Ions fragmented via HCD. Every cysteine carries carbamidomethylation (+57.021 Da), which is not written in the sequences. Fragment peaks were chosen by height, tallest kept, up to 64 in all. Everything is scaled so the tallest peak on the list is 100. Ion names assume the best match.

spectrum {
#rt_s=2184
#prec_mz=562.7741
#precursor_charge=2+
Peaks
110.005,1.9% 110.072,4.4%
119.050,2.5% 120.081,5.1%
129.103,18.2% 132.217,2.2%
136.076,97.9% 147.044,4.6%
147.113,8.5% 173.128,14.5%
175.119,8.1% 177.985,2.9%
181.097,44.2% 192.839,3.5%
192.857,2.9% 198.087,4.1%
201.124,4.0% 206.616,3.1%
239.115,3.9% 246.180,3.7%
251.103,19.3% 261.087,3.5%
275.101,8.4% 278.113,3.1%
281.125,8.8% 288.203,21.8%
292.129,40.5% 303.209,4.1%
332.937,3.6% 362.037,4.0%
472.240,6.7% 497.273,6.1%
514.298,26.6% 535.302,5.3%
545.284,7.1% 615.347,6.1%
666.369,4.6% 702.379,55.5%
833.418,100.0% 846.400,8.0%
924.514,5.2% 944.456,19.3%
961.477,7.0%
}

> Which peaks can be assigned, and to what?
- y1 +R, 175.119
- y2 +I, 288.203
- y4 +PE, 514.298
- y5 +T, 615.347
- y6 +S, 702.379
- y7 +M, 833.418
- y8 +Q, 961.477
- b2 +YQ, 292.129
- y4-NH3, 497.273
- y8-NH3, 944.456
- y8-H2O(2+), 472.240
- b2-NH3, 275.101
- imm. Y, 136.076

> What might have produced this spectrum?
* YQMSTPEIR [0.99]

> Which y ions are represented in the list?
y1, y2, y4, y5, y6, y7 and y8.

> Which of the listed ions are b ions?
b2.